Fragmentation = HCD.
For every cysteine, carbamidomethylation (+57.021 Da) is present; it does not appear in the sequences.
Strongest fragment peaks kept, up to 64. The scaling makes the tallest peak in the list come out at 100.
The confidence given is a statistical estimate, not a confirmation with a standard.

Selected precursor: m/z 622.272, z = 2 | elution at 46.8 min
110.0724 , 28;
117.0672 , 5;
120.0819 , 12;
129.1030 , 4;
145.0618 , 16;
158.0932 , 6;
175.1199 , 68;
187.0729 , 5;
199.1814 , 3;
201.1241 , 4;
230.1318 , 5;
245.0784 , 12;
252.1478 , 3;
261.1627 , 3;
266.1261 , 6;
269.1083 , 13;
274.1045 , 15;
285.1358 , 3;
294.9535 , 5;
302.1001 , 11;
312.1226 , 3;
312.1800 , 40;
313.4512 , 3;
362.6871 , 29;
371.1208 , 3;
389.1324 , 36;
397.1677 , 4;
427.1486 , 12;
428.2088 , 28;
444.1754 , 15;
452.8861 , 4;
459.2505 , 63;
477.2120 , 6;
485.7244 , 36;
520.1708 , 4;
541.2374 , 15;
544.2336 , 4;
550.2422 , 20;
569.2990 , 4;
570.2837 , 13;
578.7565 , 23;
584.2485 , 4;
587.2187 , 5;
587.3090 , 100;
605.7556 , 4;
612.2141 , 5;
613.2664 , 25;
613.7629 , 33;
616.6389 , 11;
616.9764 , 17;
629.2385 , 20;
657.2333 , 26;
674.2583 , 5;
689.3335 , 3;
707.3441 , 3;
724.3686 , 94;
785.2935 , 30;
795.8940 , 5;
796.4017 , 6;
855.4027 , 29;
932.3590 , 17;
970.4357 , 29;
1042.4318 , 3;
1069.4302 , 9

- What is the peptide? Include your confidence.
  SGEDMHQFHR (0.99)

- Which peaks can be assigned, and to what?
  110.07: Imm-H; 117.07: a2; 120.08: Imm-F; 145.06: b2; 158.09: y1-NH3; 175.12: y1; 187.07: internal GE; 245.08: internal ED; 266.13: internal HQ; 269.11: internal MH; 274.10: b3; 285.14: internal FH; 302.10: internal GED; 312.18: y2; 362.69: y5 2+; 371.12: b4-H2O; 389.13: b4; 397.17: internal MHQ; 428.21: y6 2+; 459.25: y3; 477.21: y7-NH3 2+; 485.72: y7 2+; 520.17: b5; 541.24: y8-H2O 2+; 544.23: internal MHQF; 550.24: y8 2+; 569.30: y4-H2O; 570.28: y4-NH3; 578.76: y9 2+; 587.31: y4; 613.27: parent-H2O 2+; 613.76: parent-NH3 2+; 629.24: a6; 657.23: b6; 707.34: y5-NH3; 724.37: y5; 785.29: b7; 855.40: y6; 932.36: b8; 970.44: y7; 1069.43: b9

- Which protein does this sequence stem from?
  Translin-associated protein X (TSNAX, Q99598), residues 109 to 118.